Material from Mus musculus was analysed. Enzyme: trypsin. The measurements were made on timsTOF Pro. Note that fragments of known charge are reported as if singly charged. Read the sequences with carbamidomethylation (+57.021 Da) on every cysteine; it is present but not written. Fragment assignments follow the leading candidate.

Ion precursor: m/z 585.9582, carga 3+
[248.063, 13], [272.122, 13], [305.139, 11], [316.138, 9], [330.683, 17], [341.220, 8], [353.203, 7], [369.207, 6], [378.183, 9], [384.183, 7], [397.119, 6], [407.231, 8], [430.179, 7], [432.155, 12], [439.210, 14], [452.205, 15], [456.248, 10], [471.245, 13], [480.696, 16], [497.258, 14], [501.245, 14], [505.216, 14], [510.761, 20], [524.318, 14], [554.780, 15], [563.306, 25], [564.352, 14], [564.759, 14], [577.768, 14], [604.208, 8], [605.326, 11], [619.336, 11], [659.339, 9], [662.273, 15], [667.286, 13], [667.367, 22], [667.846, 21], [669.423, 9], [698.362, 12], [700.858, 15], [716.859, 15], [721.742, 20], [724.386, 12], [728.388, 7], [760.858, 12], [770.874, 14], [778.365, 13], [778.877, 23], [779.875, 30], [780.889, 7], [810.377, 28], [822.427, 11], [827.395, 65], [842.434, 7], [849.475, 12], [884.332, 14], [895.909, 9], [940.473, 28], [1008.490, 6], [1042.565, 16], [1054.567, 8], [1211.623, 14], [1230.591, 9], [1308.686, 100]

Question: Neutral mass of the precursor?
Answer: By the relation M = (m/z − 1.00728) × 3, M is 1754.853 Da.

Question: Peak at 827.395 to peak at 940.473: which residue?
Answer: Gap of 113.078 observed, consistent with residue mass 113.084 for leucine or isoleucine (L/I).

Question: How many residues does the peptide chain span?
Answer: 16 residues in total.

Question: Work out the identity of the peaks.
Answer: 497.258 y4; 667.367 y6; 827.395 y7; 940.473 y8; 1211.623 y11; 1308.686 y12; 698.362 y13++; 778.365 y14++; 810.377 y7-NH3; 430.179 b4-H2O; 272.122 int. SPS; 432.155 int. CSPS

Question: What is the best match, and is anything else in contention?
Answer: SICSPSALICLGQHGR [very high, 99%]